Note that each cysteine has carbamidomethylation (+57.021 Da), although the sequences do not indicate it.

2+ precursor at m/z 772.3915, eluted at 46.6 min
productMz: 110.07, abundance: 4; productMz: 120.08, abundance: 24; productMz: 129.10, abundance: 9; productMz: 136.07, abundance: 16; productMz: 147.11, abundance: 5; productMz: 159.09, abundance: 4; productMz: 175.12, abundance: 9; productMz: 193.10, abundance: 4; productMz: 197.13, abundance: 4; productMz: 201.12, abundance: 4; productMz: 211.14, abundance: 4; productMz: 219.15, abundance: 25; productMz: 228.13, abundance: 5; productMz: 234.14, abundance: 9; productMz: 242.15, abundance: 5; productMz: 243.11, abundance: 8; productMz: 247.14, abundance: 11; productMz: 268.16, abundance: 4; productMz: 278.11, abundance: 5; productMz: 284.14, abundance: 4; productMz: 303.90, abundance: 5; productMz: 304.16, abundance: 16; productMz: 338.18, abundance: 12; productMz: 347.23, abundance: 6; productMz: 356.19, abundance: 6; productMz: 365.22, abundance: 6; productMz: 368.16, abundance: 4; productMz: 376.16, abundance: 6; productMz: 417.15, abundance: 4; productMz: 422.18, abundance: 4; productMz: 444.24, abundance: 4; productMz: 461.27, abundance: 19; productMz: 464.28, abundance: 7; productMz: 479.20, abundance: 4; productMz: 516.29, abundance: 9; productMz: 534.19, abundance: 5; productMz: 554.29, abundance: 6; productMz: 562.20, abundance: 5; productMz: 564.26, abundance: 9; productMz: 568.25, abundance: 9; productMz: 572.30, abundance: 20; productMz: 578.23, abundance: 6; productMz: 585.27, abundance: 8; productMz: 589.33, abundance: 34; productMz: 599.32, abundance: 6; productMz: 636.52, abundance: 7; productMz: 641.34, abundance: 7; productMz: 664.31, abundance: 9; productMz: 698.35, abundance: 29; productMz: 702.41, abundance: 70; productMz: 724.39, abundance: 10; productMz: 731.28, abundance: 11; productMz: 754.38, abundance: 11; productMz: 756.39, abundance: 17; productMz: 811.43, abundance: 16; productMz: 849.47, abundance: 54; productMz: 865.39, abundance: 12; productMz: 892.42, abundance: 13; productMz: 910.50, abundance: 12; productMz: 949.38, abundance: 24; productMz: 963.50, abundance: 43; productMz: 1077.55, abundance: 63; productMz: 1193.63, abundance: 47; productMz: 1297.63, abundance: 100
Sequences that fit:
  VFGYNNFLQNLSK 0.99
Modifications: none
Formula: C72H106N18O20
Precursor mass error: -9.5 ppm
Matched intensity: 56%
Bonds covered: 10 of 12
From protein: Uncharacterized protein (PPAR00522_LOCUS2750, A0A7S0ULY5)
Observed mass: 1542.768 Da
Residues the ladder does not order: V1-F2
Ion assignments:
productMz: 110.07, abundance: 4, ann: ?; productMz: 120.08, abundance: 24, ann: imm. F; productMz: 129.10, abundance: 9, ann: y1-H2O; productMz: 136.07, abundance: 16, ann: imm. Y; productMz: 147.11, abundance: 5, ann: y1; productMz: 159.09, abundance: 4, ann: ?; productMz: 175.12, abundance: 9, ann: ?; productMz: 193.10, abundance: 4, ann: ?; productMz: 197.13, abundance: 4, ann: ?; productMz: 201.12, abundance: 4, ann: internal LS; productMz: 211.14, abundance: 4, ann: ?; productMz: 219.15, abundance: 25, ann: a2; productMz: 228.13, abundance: 5, ann: internal NL; productMz: 234.14, abundance: 9, ann: y2; productMz: 242.15, abundance: 5, ann: internal LQ; productMz: 243.11, abundance: 8, ann: internal QN; productMz: 247.14, abundance: 11, ann: b2; productMz: 268.16, abundance: 4, ann: ?; productMz: 278.11, abundance: 5, ann: internal YN; productMz: 284.14, abundance: 4, ann: ?; productMz: 303.90, abundance: 5, ann: ?; productMz: 304.16, abundance: 16, ann: b3; productMz: 338.18, abundance: 12, ann: ?; productMz: 347.23, abundance: 6, ann: y3; productMz: 356.19, abundance: 6, ann: internal LQN; productMz: 365.22, abundance: 6, ann: ?; productMz: 368.16, abundance: 4, ann: internal FGY; productMz: 376.16, abundance: 6, ann: internal NNF; productMz: 417.15, abundance: 4, ann: ?; productMz: 422.18, abundance: 4, ann: ?; productMz: 444.24, abundance: 4, ann: ?; productMz: 461.27, abundance: 19, ann: y4; productMz: 464.28, abundance: 7, ann: ?; productMz: 479.20, abundance: 4, ann: ?; productMz: 516.29, abundance: 9, ann: ?; productMz: 534.19, abundance: 5, ann: ?; productMz: 554.29, abundance: 6, ann: ?; productMz: 562.20, abundance: 5, ann: ?; productMz: 564.26, abundance: 9, ann: ?; productMz: 568.25, abundance: 9, ann: ?; productMz: 572.30, abundance: 20, ann: y5-NH3; productMz: 578.23, abundance: 6, ann: ?; productMz: 585.27, abundance: 8, ann: ?; productMz: 589.33, abundance: 34, ann: y5; productMz: 599.32, abundance: 6, ann: ?; productMz: 636.52, abundance: 7, ann: ?; productMz: 641.34, abundance: 7, ann: ?; productMz: 664.31, abundance: 9, ann: ?; productMz: 698.35, abundance: 29, ann: ?; productMz: 702.41, abundance: 70, ann: y6; productMz: 724.39, abundance: 10, ann: ?; productMz: 731.28, abundance: 11, ann: ?; productMz: 754.38, abundance: 11, ann: ?; productMz: 756.39, abundance: 17, ann: ?; productMz: 811.43, abundance: 16, ann: ?; productMz: 849.47, abundance: 54, ann: y7; productMz: 865.39, abundance: 12, ann: ?; productMz: 892.42, abundance: 13, ann: ?; productMz: 910.50, abundance: 12, ann: ?; productMz: 949.38, abundance: 24, ann: ?; productMz: 963.50, abundance: 43, ann: ?; productMz: 1077.55, abundance: 63, ann: y9; productMz: 1193.63, abundance: 47, ann: ?; productMz: 1297.63, abundance: 100, ann: y11

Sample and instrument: The sample is from Polytomella sp. SAG 198.80. The sample: strain: SAG 198.80; material: cells; medium: HAP medium with acetate (1 gC/L); time: exponential growth phase. Cleavage enzyme: trypsin. Spectrometer: Q Exactive HF.